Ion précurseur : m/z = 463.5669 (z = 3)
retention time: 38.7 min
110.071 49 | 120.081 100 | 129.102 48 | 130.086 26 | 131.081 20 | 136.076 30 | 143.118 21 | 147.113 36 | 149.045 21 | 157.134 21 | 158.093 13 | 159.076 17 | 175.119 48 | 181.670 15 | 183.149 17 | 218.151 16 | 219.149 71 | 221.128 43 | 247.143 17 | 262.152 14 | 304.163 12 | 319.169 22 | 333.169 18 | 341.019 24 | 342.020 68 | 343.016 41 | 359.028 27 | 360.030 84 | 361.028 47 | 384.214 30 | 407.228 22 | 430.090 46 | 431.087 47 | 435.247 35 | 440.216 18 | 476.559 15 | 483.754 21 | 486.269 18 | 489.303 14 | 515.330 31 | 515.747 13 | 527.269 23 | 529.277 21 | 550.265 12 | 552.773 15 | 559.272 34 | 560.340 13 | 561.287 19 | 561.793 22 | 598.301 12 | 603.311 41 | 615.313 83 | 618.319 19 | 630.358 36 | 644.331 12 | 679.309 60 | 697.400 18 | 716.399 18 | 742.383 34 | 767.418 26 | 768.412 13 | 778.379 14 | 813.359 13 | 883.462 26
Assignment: TGLSM[Oxidation]GEHAAVTAK (99%)
Monoisotopic mass: 1387.6766 Da
Precursor mass error: +1.7 ppm
Explained intensity: 21%
Bond coverage: 9 of 13
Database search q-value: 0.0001
From protein: Probable acetyl-CoA acyltransferase FadA2 (3-ketoacyl-CoA thiolase) (Beta-ketothiolase) (fadA2, O86361)
Position in protein: 179-192
Taxon: Mycobacterium tuberculosis
Neutral mass: 1387.679 Da
Residues the ladder does not order: T1-G2, G6-E7, A10-T12
Assigned peaks:
| m/z | ion |
|---|---|
| 110.071 | H immonium |
| 129.102 | y1-H2O |
| 130.086 | y1-NH3 |
| 131.081 | a2 |
| 147.113 | y1 |
| 159.076 | b2 |
| 218.151 | y2 |
| 483.754 | y10-CH4SO++ |
| 489.303 | y5 |
| 515.747 | y10++ |
| 527.269 | y11-CH4SO++ |
| 550.265 | y11-H2O++ |
| 559.272 | y11++ |
| 560.340 | y6 |
| 697.400 | y7 |
| 883.462 | y9 |

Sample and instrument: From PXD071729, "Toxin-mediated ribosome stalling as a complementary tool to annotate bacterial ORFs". The sample analysed here came from Mycobacterium tuberculosis H37Rv. Digestion of the proteins employed trypsin. Instrument for these spectra: Orbitrap Eclipse.